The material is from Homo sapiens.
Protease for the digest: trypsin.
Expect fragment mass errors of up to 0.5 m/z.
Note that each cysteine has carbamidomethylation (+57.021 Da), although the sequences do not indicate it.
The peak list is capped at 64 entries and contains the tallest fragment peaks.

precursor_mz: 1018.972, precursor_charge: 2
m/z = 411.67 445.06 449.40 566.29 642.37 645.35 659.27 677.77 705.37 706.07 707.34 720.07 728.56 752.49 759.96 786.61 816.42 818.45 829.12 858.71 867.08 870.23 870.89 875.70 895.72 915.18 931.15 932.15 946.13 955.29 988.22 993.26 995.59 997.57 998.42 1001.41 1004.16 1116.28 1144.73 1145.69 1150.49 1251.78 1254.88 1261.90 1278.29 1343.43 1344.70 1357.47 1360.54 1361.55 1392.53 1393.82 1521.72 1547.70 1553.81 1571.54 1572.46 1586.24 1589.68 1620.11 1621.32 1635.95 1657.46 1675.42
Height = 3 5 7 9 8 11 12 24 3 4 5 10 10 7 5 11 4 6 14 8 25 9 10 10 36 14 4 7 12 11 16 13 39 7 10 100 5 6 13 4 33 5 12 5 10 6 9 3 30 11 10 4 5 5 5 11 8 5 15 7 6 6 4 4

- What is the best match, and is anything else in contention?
  ASENNENKKETDEVSNTK
Match probability: 0.99

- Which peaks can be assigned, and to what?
  y4	449.40
b6	645.35
y6-H2O	659.27
y14^2+	818.45
b8-NH3	870.23
y15^2+	875.70
b16^2+	895.72
b17^2+	946.13
b9-H2O	997.57
b9-NH3	998.42
y10	1150.49
b12-NH3	1343.43
b12	1360.54
b12 13C	1361.55
y12	1392.53
y13	1521.72
b14-NH3	1571.54
b14-NH3 13C	1572.46

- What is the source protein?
  Protein PRRC2C (PRRC2C, Q9Y520), residues 357 to 374.